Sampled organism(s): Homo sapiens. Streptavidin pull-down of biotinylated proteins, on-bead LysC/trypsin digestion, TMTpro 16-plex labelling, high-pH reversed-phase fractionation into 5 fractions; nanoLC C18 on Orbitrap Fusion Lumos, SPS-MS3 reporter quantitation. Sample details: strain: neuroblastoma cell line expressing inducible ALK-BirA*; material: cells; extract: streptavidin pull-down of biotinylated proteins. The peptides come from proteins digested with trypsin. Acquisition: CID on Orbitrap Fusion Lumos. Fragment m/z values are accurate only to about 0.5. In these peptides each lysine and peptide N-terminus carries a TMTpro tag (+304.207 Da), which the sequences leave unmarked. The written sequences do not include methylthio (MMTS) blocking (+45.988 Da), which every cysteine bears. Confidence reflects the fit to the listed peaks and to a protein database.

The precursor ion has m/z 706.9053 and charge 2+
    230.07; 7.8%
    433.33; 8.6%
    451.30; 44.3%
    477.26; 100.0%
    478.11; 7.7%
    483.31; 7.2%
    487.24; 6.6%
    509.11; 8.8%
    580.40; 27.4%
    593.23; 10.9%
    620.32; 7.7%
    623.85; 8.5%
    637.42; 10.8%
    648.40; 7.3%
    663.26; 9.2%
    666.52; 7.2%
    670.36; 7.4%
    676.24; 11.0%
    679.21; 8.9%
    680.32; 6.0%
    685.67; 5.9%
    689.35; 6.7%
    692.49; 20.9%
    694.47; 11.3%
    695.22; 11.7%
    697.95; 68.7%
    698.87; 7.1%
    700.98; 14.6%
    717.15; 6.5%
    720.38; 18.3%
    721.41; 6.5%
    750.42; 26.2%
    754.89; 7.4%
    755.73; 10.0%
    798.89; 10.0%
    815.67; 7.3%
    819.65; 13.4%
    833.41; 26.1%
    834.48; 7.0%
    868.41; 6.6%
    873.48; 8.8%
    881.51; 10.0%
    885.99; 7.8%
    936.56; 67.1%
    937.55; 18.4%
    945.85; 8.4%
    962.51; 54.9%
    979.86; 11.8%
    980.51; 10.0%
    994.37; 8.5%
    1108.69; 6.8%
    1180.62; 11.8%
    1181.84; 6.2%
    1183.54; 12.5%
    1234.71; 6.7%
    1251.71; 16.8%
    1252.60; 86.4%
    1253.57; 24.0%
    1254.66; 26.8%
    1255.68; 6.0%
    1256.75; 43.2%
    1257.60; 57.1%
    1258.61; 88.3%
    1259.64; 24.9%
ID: GDWGIEK
Confidence in the match: 90%
PTMs: only the fixed ones; Chemical formula: C52[13C]14H103N11[15N]4O18; Precursor error: +0.3 ppm; Cleavages seen: 5 of 6; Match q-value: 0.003; Organism: Homo sapiens; Observed mass: 1411.796 Da
Annotated peaks: 433.33 -> y1-H2O, 451.30 -> y1, 477.26 -> b2, 478.11 -> b2 iso1, 580.40 -> y2, 663.26 -> b3, 697.95 -> p-H2O^2, 720.38 -> b4, 721.41 -> b4 iso1, 750.42 -> y4, 833.41 -> b5, 834.48 -> b5 iso1, 936.56 -> y5, 937.55 -> y5 iso1, 962.51 -> b6